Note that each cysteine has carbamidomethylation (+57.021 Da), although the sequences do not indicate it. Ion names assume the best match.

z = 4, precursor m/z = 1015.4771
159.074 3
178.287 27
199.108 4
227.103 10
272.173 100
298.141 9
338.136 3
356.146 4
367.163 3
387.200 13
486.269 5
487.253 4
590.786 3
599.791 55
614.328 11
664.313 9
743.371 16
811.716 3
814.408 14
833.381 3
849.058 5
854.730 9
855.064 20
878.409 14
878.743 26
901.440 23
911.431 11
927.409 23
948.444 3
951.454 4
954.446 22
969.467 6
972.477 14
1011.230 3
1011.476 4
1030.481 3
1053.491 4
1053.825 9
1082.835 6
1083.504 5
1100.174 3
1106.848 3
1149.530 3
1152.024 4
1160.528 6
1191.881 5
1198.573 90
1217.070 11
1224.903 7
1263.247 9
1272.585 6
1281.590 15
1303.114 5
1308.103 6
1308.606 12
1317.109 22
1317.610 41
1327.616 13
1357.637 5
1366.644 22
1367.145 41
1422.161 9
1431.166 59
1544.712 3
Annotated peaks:
y2: 272.173
y3: 387.200
y4: 486.269
y5: 614.328
y6: 743.371
y7: 814.408
y8: 901.440
y9: 972.477
y11: 1198.573
y11 2+: 599.791
y12: 1327.616
y12 2+: 664.313
b4: 487.253
b9: 969.467
b20 2+: 1160.528
b21 2+: 1217.070
b21 3+: 811.716
b22 2+: 1281.590
b22 3+: 854.730
b23 2+: 1317.109
b23 3+: 878.409
b24 2+: 1366.644
b24 3+: 911.431
b25 2+: 1431.166
b25 3+: 954.446
b28 3+: 1053.491
b32 3+: 1191.881
b33 3+: 1224.903
b34 3+: 1263.247
y10-H2O: 1083.504
y11-H2O 2+: 590.786
b9-H2O: 951.454
b20-NH3 2+: 1152.024
b22-H2O 2+: 1272.585
b23-H2O 2+: 1308.103
b23-NH3 2+: 1308.606
b24-H2O 2+: 1357.637
b25-H2O 2+: 1422.161
prec-NH3 4+: 1011.230
int(TP): 199.108
int(PE): 227.103
int(APE): 298.141
int(PEE-H2O): 338.136
int(PEE): 356.146
b22 3+ 13C: 855.064
b23 3+ 13C: 878.743
prec-NH3 4+ 13C: 1011.476
b28 3+ 13C: 1053.825
b23 2+ 13C: 1317.610
b24 2+ 13C: 1367.145
Likeliest peptide: EQKTPEGQAPEEIIMDQHEEIEAVEPEASAEQVDPR [0.90]
Molecular formula: C170H268N46O67S; Calculated monoisotopic mass: 4057.8699 Da; Matched intensity: 90%; Bond coverage: 16 of 35; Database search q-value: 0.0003; Protein: Protein GrpE (grpE, Q7ABI1); Protein positions: 5-40; Taxon: Escherichia coli; Residues whose order the peaks leave open: E1-T4, P5-A9, P10-E20, P26-E27, P35-R36

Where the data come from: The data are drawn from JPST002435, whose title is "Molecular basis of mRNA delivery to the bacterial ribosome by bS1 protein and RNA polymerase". The sample comes from Escherichia coli. Recorded for this sample: fraction: peptide SEC fraction 5. Proteins were digested with trypsin. Acquired on Orbitrap Fusion Lumos with HCD.